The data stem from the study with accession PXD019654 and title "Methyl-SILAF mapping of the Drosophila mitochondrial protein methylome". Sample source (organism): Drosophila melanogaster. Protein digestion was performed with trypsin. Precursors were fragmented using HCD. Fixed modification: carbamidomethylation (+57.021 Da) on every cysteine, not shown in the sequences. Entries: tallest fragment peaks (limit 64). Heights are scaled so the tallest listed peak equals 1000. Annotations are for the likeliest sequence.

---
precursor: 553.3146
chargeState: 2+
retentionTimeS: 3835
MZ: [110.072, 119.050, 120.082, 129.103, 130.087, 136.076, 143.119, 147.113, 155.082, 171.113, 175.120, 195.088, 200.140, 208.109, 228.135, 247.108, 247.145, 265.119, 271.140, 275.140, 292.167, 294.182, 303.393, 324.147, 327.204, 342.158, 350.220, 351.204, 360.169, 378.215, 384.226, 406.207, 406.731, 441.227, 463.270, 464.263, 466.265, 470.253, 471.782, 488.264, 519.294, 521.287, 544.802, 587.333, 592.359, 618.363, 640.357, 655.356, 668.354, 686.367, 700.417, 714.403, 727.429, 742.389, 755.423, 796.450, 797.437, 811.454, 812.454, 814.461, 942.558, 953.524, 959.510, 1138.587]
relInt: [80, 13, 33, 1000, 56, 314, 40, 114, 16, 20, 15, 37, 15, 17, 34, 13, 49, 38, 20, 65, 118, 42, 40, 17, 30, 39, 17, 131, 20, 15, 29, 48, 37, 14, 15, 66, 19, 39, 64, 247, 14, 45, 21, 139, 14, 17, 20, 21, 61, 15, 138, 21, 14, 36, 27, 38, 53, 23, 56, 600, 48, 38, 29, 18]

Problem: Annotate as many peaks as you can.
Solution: y1 = 147.113 | y2 = 294.182 | y3 = 351.204 | y4 = 488.264 | y5 = 587.333 | y6 = 700.417 | y7 = 814.461 | y8 = 942.558 | y8^2+ = 471.782 | b2 = 292.167 | b3 = 406.207 | b4 = 519.294 | b5 = 618.363 | b6 = 755.423 | b6^2+ = 378.215 | b8 = 959.510 | y1-18 = 129.103 | y1-17 = 130.087 | y4-18 = 470.253 | y7-17 = 797.437 | y8-17^2+ = 463.270 | b2-17 = 275.140 | a6 = 727.429 | p-17^2+ = 544.802 | int HG = 195.088 | int NL-28 = 200.140 | int NL = 228.135 | int NLV = 327.204 | int HGF = 342.158 | int LVH = 350.220 | int VHGF = 441.227 | int NLVH = 464.263 | H immonium = 110.072 | F immonium = 120.082 | Y immonium = 136.076

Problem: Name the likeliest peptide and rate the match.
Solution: {"YKNLVHGFK": "99%"}

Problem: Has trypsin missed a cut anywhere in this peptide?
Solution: It contains 1, located after K2.

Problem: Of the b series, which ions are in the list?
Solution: b2, b3, b4, b5, b6 and b8.